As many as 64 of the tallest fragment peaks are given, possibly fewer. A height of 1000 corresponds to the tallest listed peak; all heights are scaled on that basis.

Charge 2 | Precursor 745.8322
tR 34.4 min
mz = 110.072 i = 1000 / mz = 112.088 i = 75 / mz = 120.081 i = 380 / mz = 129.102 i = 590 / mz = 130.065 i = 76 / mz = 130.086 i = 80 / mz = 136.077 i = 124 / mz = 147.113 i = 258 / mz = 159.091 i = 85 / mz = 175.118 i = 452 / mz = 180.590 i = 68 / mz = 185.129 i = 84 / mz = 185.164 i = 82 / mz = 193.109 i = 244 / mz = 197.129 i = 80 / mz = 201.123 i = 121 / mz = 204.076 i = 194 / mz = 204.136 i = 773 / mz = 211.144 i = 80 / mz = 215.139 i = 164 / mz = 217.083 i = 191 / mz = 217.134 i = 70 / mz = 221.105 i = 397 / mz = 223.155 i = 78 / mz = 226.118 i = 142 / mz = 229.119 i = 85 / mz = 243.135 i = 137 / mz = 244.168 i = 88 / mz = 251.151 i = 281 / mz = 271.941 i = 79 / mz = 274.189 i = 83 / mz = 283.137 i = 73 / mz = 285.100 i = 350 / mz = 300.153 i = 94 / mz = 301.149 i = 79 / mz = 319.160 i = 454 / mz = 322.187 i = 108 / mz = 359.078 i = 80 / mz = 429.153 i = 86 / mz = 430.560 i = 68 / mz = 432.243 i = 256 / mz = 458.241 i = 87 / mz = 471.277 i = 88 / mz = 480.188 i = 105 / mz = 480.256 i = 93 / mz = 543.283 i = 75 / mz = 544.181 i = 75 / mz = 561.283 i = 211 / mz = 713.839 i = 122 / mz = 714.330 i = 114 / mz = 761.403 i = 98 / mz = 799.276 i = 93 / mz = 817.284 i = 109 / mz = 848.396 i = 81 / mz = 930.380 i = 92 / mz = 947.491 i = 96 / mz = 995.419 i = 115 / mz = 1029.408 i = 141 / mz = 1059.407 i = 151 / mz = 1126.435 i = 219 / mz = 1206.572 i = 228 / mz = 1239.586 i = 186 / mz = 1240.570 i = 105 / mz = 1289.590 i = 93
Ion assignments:
y1 +K: 147.113
y2 +G: 204.136
y3 +D: 319.160
y4 +I: 432.243
y5 +E: 561.283
y7 +SI: 761.403
y8 +W: 947.491
y11 +GSD: 1206.572
b2 +HM(ox): 285.100
b4 +GS: 429.153
b5 +D: 544.181
b7 +WS: 817.284
b8 +I: 930.380
b9 +E: 1059.407
y1-H2O: 129.102
y1-NH3: 130.086
y3-H2O: 301.149
y5-H2O: 543.283
y12-CH4SO: 1289.590
b7-H2O: 799.276
b9-CH4SO: 995.419
internal SI: 201.123
internal IE-CO: 215.139
internal ID: 229.119
internal IE: 243.135
imm. H: 110.072
imm. W: 159.091
Candidate peptides:
- HM(ox)GSDWSIEIDGK [0.99]
Mass error: -0.6 ppm
Share of listed intensity explained: 54%
Bond coverage: 10 of 12
Source protein: Chaperone protein DnaK (dnaK, P9WMJ9)
Protein positions: 72-84
Protein's organism: Mycobacterium tuberculosis

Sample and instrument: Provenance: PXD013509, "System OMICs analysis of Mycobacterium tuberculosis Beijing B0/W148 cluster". The biological material was derived from Mycobacterium tuberculosis. Experimental condition: material: cells; medium: Middlebrook 7H9 with OADC; extract: whole-cell lysate, in-gel trypsin digest. The protease here was trypsin. Which instrument? Q Exactive.